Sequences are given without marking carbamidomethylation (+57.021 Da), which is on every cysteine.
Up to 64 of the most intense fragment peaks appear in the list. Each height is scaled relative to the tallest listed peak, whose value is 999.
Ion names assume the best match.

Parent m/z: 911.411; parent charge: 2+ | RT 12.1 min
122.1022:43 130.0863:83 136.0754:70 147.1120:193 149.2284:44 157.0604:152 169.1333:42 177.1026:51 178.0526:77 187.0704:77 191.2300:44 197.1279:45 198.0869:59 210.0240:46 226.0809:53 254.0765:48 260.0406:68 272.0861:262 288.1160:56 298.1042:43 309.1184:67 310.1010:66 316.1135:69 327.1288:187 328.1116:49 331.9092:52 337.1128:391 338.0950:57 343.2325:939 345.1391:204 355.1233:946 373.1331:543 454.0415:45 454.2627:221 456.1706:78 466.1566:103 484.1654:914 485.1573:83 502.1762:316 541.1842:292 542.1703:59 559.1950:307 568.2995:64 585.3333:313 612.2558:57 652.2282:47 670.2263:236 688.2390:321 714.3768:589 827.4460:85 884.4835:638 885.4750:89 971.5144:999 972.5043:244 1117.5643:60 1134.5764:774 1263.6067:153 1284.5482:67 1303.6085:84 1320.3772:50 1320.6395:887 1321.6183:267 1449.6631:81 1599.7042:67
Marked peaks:
130.0863 → y1-NH3
136.0754 → imm(Y)
147.1120 → y1
169.1333 → internal-PV-CO
187.0704 → internal-EG
197.1279 → internal-PV
254.0765 → b2-H2O
272.0861 → b2
288.1160 → internal-TEG
298.1042 → internal-EGE-H2O
316.1135 → internal-EGE
343.2325 → y3
345.1391 → a3
355.1233 → b3-H2O
373.1331 → b3
454.2627 → y4-NH3
484.1654 → b4-H2O
502.1762 → b4
541.1842 → b5-H2O
542.1703 → b5-NH3
559.1950 → b5
568.2995 → y5-NH3
585.3333 → y5
670.2263 → b6-H2O
688.2390 → b6
714.3768 → y6
884.4835 → y8
971.5144 → y9
1134.5764 → y10
1263.6067 → y11
1303.6085 → y12-NH3
1320.6395 → y12
1449.6631 → y13
Rank 1: [+27.9949]-ENTEGEYSGIENQPVK
Estimated confidence: 0.90
Modified residues: formylation on the N-terminus; Theoretical neutral mass: 1820.8065 Da; Share of listed intensity explained: 79%; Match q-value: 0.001; Taxon: Dictyostelium discoideum; Measured neutral mass: 1820.807 Da; Stretches of unproven order: E1-N2, G9-I10, N12-Q13, P14-V15

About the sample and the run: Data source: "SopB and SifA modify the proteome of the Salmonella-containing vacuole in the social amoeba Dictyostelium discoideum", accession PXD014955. Organisms in this study: Dictyostelium discoideum and Salmonella enterica subsp. enterica serovar Typhimurium str. 14028S. Digest: trypsin. Acquisition: HCD on Q Exactive.